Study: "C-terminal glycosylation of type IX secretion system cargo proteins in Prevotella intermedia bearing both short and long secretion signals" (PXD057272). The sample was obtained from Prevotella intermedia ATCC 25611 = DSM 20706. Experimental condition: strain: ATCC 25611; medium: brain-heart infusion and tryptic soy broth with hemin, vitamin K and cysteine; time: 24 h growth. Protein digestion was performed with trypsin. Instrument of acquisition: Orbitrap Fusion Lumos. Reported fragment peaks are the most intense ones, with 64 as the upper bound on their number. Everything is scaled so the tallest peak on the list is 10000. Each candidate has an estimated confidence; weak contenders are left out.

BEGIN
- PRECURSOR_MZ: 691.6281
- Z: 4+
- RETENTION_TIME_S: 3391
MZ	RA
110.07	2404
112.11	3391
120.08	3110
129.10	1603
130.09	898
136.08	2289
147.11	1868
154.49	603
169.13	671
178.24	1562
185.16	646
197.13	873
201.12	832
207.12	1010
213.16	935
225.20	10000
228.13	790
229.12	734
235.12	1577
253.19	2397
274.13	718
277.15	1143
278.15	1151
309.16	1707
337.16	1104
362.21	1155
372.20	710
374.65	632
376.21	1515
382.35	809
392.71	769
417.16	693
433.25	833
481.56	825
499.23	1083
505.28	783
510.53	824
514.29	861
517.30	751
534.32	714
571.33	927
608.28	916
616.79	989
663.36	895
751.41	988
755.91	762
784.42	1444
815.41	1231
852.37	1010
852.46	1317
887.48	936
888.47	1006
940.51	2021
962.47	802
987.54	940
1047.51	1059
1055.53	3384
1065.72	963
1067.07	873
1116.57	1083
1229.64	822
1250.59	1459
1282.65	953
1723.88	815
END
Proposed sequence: (+26)-LIYTPHIYLVELNIDGVNHAAIMK (possible)
Neutral mass: 2762.483 Da
Identified fragments: 147.11 [y1 +K], 278.15 [y2 +M], 784.42 [y7], 392.71 [y7++], 940.51 [y9 +GV], 1055.53 [y10 +D], 1282.65 [y12 +NI], 253.19 [b2 +(+26)-LI], 517.30 [b4 +YT], 751.41 [b6 +PH], 376.21 [b6++], 514.29 [b8++ +IY], 129.10 [y1-H2O], 130.09 [y1-NH3], 1067.07 [y19-NH3++], 505.28 [b8-H2O++], 112.11 [a1], 225.20 [a2], 185.16 [int LV-CO], 201.12 [int VE-CO], 207.12 [int PH-CO], 213.16 [int LV], 228.13 [int LN], 229.12 [int VE], 235.12 [int PH], 277.15 [int IY], 499.23 [int YTPH], 110.07 [Imm-H], 136.08 [Imm-Y]